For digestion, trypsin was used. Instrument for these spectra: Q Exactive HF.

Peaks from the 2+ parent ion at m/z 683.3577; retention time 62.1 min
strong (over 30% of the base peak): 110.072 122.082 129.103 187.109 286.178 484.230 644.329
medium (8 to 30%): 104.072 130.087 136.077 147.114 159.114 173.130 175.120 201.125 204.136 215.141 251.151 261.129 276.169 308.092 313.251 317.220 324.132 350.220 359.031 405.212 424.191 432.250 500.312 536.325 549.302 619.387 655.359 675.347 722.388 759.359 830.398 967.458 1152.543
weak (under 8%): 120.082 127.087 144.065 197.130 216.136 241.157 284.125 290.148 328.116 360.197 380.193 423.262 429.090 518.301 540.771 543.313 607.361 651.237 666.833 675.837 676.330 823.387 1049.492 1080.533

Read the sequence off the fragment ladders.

At charge 2+, a precursor m/z of 683.3577 gives a neutral mass of 1364.701 Da.

y ladder, starting at 19.018 for water plus a proton, read from the C-terminus:
y1 147.114: +128.096 = K
y2 204.136: +57.022 = G
y3 317.220: +113.084 = L/I
y4 432.250: +115.030 = D
y6 644.329: +212.079 = tentatively D + P, order unknown
y7 759.359: +115.030 = D
y8 830.398: +71.039 = A
y9 967.458: +137.060 = H
y10 1080.533: +113.075 = L/I
Going from the last y ion to the whole peptide (MH+): 285.18 = residues left unassigned

Start at 1.007 (a proton) and follow the b series from the N-terminus:
b2 187.109: +186.102 = tentatively S + V, order unknown
b3 286.178: +99.069 = V
b5 536.325: +250.147 = tentatively H + L/I, order unknown
b6 607.361: +71.036 = A
b7 722.388: +115.027 = D
b? 1049.492: +327.104 = residues left unassigned
Step from the final b ion to the whole peptide (MH+ - H2O): 298.21 = residues left unassigned

From these steps alone: [186.102]VLHAD[212.079]DLGK. L stands for leucine or isoleucine, which have the same mass.

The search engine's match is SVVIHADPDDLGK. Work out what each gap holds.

SV accounts for the 186.102 gap (calc. 186.100).
PD accounts for the 212.079 gap (calc. 212.080).
Its calculated mass is 1364.694 Da, and the precursor gives 1364.701.

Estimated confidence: secure, 99%
Matched peaks:
imm H	110.072
y1-H2O	129.103
y1-NH3	130.087
y1	147.114
a2	159.114
b2	187.109
y2	204.136
int(IH)	251.151
int(ADP)	284.125
b3	286.178
y3	317.220
int(HAD)	324.132
int(DPD)	328.116
int(VIH)	350.220
y4	432.250
y9++	484.230
b5	536.325
y10++	540.771
b6	607.361
y6	644.329
b7	722.388
y7	759.359
y8	830.398
y9	967.458
b10	1049.492
y10	1080.533